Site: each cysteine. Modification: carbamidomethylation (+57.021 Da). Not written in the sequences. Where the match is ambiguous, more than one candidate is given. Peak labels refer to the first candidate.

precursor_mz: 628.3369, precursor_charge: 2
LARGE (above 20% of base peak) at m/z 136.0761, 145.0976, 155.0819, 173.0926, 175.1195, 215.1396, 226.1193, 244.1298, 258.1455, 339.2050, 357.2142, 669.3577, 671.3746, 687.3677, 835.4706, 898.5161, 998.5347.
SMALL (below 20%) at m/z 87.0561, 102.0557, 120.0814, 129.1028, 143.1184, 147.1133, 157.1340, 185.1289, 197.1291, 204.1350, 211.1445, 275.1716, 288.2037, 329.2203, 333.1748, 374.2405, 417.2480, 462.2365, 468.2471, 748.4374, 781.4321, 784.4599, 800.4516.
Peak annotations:
147.1133,y1 +K
275.1716,y2 +Q
374.2405,y3 +V
748.4374,y6 +FNL
835.4706,y7 +S
998.5347,y8 +Y
258.1455,b3 +SGI
129.1028,y1-H2O
357.2142,y3-NH3
462.2365,int SFNL
87.0561,imm(N)
120.0814,imm(F)
136.0761,imm(Y)
Hits:
* SGIYSFNLVQK - 0.99
Modifications: none
Error: -1.3 ppm
Cleavages seen: 6 of 10
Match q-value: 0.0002
Source protein: Fatty acid oxidation complex subunit alpha (fadJ2, A0ABY3YXY3)
Protein positions: 310-320
Precursor neutral mass: 1254.659 Da
Order taken from the database: S1-I3, F6-L8

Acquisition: Origin (species): Streptomyces rimosus subsp. rimosus. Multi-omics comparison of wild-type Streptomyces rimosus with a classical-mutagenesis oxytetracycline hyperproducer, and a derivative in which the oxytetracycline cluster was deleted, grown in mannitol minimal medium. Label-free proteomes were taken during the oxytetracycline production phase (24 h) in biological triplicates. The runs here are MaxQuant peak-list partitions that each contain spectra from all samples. Conditions of this sample: material: cells. The peptides result from digestion with trypsin. Measurements were performed with Q Exactive HF as the instrument. Multiply charged fragments may be listed at their singly charged m/z, since the data were charge-deconvoluted.